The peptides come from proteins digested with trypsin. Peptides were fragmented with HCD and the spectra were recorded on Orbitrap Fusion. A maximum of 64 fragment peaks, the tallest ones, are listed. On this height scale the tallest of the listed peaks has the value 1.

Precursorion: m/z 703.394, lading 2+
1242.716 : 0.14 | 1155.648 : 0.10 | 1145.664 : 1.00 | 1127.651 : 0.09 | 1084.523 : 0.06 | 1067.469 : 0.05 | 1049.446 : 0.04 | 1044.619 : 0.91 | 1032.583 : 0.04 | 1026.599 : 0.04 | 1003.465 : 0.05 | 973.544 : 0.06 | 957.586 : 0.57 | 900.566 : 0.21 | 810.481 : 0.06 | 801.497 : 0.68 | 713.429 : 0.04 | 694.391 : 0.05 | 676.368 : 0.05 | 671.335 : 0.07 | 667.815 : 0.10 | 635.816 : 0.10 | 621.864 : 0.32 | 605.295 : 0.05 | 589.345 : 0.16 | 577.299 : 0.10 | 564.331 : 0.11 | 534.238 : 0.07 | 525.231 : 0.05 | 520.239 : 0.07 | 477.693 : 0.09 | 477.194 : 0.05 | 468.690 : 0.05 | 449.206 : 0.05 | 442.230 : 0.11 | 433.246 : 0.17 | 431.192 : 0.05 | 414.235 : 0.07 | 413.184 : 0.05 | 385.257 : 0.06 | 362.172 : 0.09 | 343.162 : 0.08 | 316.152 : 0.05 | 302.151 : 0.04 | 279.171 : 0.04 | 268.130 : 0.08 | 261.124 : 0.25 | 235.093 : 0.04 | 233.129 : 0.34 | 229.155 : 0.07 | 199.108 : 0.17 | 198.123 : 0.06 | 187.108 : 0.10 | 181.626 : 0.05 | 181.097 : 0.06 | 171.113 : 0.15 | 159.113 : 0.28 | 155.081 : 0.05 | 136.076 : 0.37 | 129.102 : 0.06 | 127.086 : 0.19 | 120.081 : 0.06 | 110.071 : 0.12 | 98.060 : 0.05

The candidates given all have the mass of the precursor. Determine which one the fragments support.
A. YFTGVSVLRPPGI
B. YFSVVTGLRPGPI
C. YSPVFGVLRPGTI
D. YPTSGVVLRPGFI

D.

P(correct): 0.99
Fragment annotation: 279.17 y2+, 433.25 y4+, 589.35 y5+, 801.50 y7+, 900.57 y8+, 957.59 y9+, 1044.62 y10+, 1145.66 y11+, 1242.72 y12+, 621.86 y12++, 261.12 b2+, 362.17 b3+, 449.21 b4+, 605.30 b6+, 973.54 b9+, 1026.60 y10-H2O+, 1127.65 y11-H2O+, 564.33 y11-H2O++, 431.19 b4-H2O+, 233.13 a2+, 577.30 a6+, 694.39 prec-H2O++, 127.09 internal-PG-CO, 155.08 internal-PG, 171.11 internal-PT-CO, 181.10 internal-PT-H2O, 199.11 internal-PT, 302.15 internal-PGF, 343.16 internal-PTSG, 442.23 internal-PTSGV, 120.08 immonium F, 136.08 immonium Y